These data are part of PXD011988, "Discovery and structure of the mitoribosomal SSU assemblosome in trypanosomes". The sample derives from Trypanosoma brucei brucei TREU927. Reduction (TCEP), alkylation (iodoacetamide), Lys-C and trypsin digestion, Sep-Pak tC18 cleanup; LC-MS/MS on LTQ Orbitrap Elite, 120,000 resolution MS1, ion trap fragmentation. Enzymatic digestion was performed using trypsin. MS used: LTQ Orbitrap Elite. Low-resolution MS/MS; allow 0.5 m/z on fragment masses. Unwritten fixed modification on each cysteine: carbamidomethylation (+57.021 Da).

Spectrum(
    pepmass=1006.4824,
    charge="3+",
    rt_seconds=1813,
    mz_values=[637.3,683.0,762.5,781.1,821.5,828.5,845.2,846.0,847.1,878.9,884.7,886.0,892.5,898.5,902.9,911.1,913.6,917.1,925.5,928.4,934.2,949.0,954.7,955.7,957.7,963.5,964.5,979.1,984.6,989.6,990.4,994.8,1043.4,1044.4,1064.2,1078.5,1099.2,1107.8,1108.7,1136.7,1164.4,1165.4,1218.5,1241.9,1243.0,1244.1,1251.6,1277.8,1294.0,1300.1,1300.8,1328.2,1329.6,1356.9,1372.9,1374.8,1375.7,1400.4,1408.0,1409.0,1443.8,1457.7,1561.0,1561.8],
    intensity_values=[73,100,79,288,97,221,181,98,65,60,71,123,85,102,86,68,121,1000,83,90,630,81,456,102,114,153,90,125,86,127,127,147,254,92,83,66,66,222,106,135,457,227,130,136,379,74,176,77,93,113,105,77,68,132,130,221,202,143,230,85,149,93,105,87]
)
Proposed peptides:
1. MSSGGDGVLEGAMHKPGESGLQAGSSTTIAGK (0.99)
Mods: none; Calculated mass: 3016.4230 Da; Mass error: +0.8 ppm; Backbone bonds with an ion: 15 of 31; Source protein: Methyltransferase (Tb11.02.2710, Q385R2); Protein positions: 38-69; Precursor neutral mass: 3016.425 Da; Specificity: one end was not made by the enzyme; Residues the ladder does not order: D6-V8, E10-A12, P16-E18, S19-Q22, G24-A30, G31-K32
Ion assignments:
y30^3 or b20-H2O^2: 934.2
y24^2: 1164.4
y17^2: 781.1
y22^2 or b12-H2O: 1043.4
b30^2: 1408.0
y23^2: 1107.8
y18^2: 845.2
y31^2: 1443.8
y30^2: 1400.4
y29^2: 1356.9
y20^2: 979.1
y28^3: 886.0
y19^2: 913.6
y27^2: 1300.1
y17: 1561.0
y9: 821.5
b15: 1457.7
y17 isotope: 1561.8
y10: 892.5
y14: 1277.8
y28^2: 1328.2
b14: 1329.6